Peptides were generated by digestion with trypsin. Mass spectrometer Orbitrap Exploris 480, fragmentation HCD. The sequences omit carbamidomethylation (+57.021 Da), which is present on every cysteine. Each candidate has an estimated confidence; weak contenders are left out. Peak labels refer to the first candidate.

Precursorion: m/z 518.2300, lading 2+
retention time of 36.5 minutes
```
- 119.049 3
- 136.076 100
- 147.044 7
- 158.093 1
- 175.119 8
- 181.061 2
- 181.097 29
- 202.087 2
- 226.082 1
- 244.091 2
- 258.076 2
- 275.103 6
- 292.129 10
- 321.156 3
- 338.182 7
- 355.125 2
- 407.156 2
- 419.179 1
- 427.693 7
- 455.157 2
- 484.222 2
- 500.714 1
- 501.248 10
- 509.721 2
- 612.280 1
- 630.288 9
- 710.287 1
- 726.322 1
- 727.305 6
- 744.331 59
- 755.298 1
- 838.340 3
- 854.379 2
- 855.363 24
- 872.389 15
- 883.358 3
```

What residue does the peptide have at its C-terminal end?
R (arginine).

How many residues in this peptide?
It contains 7 residues.

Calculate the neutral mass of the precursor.
From (m/z − 1.00728) × 2 we get 1034.445 Da.

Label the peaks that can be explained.
175.119 y1 +R | 338.182 y2 +Y | 501.248 y3 +Y | 630.288 y4 +E | 744.331 y5 +N | 872.389 y6 +Q | 292.129 b2 +YQ | 158.093 y1-NH3 | 321.156 y2-NH3 | 484.222 y3-NH3 | 612.280 y4-H2O | 726.322 y5-H2O | 727.305 y5-NH3 | 854.379 y6-H2O | 855.363 y6-NH3 | 427.693 y6-H2O^2 | 275.103 b2-NH3 | 509.721 precursor-NH3^2 | 226.082 int(NE-H2O) | 244.091 int(NE) | 407.156 int(NEY) | 136.076 imm(Y)

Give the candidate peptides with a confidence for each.
YQNEYYR
Probability correct: 0.99

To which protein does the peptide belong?
Uncharacterized protein (RvY_01002-1, A0A1D1UES0, Ramazzottius varieornatus), residues 960 to 966.

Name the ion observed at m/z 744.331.
m/z 744.331 represents y5, namely the last 5 residues (NEYYR), charge 1+.

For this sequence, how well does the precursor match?
Theory gives m/z 518.2302; the error is then -0.3 ppm.